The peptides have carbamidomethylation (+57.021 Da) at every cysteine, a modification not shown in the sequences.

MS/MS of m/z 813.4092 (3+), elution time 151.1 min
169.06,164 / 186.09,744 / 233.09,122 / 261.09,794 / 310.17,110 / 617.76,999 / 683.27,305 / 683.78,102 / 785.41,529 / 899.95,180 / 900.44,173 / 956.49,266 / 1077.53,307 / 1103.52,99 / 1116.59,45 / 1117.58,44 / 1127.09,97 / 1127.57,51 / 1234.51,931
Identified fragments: 310.17: y2 +YK, 1103.52: y9, 785.41: y13++, 899.95: y15++ +ND, 956.49: y16++ +L, 1077.53: y18++ +NQ, 1127.09: y19++ +V, 186.09: b2 +GQ, 169.06: b2-NH3
Proposed sequence: GQVNQLNDPQLKDYVETSVYK
Est. probability: 90%
Runners-up: none
Mods: none
Formula: C107H168N28O37
Mass error: -2.8 ppm
Bonds covered: 7 of 20
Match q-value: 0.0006
From protein: Putative beta-barrel assembly-enhancing protease (PP_1232, Q88NH7)
Measured neutral mass: 2437.206 Da

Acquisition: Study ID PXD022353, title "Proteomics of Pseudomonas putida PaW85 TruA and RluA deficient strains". The material is from Pseudomonas putida KT2440. Conditions of this sample: strain: PaW85 (KT2440 isogenic); material: whole cells; genotype: wild type; medium: M9 glucose + casamino acids; time: mid-log phase. Enzymatic digestion was performed using trypsin. For these measurements the instrument was LTQ Orbitrap XL.